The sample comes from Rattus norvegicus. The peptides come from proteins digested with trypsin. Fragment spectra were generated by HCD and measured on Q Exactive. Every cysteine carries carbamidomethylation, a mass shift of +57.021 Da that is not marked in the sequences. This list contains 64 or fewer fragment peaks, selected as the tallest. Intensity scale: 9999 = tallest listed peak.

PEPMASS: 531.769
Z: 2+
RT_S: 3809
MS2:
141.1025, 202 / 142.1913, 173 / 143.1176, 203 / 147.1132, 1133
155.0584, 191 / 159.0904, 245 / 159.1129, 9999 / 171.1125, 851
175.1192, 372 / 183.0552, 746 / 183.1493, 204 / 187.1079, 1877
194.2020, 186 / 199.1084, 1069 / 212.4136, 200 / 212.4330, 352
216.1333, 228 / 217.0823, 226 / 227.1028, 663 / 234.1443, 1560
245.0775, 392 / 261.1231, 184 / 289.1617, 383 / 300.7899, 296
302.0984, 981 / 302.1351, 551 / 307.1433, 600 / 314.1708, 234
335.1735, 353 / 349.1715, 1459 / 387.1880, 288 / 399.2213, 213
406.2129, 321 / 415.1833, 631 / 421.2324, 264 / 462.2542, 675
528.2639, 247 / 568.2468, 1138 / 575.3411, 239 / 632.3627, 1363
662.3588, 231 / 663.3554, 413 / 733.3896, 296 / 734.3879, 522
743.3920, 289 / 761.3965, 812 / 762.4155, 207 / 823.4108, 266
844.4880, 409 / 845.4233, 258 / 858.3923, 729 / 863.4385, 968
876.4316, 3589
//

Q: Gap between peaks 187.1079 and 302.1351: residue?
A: The separation is 115.0272, consistent with aspartate (D) at residue mass 115.0269.

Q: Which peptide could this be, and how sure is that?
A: SVDEGLLDSK
Certainty: 99%

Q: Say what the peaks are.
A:
int. GL-CO 143.1176
y1 147.1132
a2 159.1129
int. GL 171.1125
b2 187.1079
y2-H2O 216.1333
int. DE-CO 217.0823
y2 234.1443
int. DE 245.0775
int. DEG 302.0984
b3 302.1351
y3 349.1715
int. GLLD 399.2213
int. DEGL 415.1833
y4 462.2542
y5 575.3411
y6 632.3627
y7-H2O 743.3920
y8 876.4316

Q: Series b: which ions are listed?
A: b2 and b3.

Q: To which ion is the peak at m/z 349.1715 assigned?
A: m/z 349.1715 is y3: the last 3 residues (DSK), charge 1+.

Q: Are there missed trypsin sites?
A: None present.